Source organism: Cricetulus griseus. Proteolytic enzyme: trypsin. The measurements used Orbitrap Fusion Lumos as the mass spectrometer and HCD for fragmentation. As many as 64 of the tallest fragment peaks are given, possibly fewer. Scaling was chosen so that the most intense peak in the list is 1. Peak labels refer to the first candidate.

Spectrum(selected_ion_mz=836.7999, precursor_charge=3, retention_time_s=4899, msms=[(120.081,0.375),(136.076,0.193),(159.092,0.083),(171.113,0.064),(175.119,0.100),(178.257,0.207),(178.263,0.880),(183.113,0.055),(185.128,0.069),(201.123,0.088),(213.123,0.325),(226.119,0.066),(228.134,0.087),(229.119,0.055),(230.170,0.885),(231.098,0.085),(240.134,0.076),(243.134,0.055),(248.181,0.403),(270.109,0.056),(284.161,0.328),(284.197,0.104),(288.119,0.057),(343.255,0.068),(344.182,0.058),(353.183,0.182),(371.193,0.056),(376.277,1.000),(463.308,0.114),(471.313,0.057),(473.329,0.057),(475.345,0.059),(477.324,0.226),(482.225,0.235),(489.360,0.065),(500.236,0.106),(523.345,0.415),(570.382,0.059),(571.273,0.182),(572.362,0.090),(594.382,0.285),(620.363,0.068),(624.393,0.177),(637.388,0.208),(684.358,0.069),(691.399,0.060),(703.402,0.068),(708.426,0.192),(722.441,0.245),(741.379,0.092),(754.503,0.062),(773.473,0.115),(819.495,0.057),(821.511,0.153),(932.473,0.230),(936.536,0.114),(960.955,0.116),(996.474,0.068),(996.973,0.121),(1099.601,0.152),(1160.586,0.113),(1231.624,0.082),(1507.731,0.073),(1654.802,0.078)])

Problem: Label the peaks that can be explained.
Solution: 376.277: y1 | 523.345: y2 | 594.382: y3 | 722.441: y4 | 821.511: y5 | 936.536: y6 | 1099.601: y7 | 213.123: b2 | 284.161: b3 | 371.193: b4 | 500.236: b5 | 571.273: b6 | 684.358: b7 | 741.379: b8 | 353.183: b4-H2O | 482.225: b5-H2O | 185.128: a2 | 171.113: internal-VA | 183.113: internal-VT-H2O | 201.123: internal-VT | 228.134: internal-VQ | 231.098: internal-TE | 243.134: internal-EL | 270.109: internal-ASE-H2O | 284.197: internal-LGL | 288.119: internal-ASE | 344.182: internal-TEL | 120.081: imm. F | 136.076: imm. Y | 230.170: intact tag

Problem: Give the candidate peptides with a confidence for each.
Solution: (+42.01)-AVASEALGLLVTELYDVQAFK(+229.16)
Confidence in the match: 99%
Not ruled out: none

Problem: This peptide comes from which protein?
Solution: Uridine 5'-monophosphate synthase (Umps, G3GSP0), residues 2 to 22.

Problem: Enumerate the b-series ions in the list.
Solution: b2, b3, b4, b5, b6, b7 and b8.

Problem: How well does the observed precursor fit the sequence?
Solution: With a calculated m/z of 836.7981, the error comes to +2.1 ppm.

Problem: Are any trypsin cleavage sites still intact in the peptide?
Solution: Zero.